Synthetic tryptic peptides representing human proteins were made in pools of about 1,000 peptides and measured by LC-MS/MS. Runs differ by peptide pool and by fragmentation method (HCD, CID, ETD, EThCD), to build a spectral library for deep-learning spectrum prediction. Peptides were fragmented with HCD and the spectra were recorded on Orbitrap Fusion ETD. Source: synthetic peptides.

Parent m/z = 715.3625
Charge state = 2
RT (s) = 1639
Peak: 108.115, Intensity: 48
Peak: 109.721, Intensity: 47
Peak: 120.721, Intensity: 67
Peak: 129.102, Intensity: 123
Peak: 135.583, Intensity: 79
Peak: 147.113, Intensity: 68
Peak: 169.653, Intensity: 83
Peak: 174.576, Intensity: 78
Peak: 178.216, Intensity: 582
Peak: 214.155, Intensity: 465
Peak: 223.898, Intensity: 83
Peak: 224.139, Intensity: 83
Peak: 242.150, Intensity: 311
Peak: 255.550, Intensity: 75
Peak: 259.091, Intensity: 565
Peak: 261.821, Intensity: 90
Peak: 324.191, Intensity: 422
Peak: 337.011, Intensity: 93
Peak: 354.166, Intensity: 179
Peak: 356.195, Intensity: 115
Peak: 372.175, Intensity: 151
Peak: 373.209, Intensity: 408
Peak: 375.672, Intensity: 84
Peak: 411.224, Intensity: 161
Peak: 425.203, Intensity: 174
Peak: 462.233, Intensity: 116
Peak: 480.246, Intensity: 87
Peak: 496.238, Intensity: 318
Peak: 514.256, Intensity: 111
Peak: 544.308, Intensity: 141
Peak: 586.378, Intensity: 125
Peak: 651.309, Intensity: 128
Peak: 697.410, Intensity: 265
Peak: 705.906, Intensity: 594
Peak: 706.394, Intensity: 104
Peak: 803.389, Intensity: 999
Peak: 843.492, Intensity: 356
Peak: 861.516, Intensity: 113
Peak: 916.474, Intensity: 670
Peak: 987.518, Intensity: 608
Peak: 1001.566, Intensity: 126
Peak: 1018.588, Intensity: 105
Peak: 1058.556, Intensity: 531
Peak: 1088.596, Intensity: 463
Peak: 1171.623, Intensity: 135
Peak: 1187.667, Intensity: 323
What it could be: {"EELAALSSQQPEK": "99%"}
Formula: C60H100N16O24
Precursor mass error: +0.6 ppm
Bonds covered: 7 of 12
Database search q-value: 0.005
Specificity: one end was not made by the enzyme
Interpreted peaks: y1-H2O = 129.102, y1 = 147.113, b2 = 259.091, b3-H2O = 354.166, b3 = 372.175, y3 = 373.209, b4-H2O = 425.203, b5-H2O = 496.238, b5 = 514.256, y7 = 803.389, y8 = 916.474, y9 = 987.518, y10 = 1058.556, y11 = 1171.623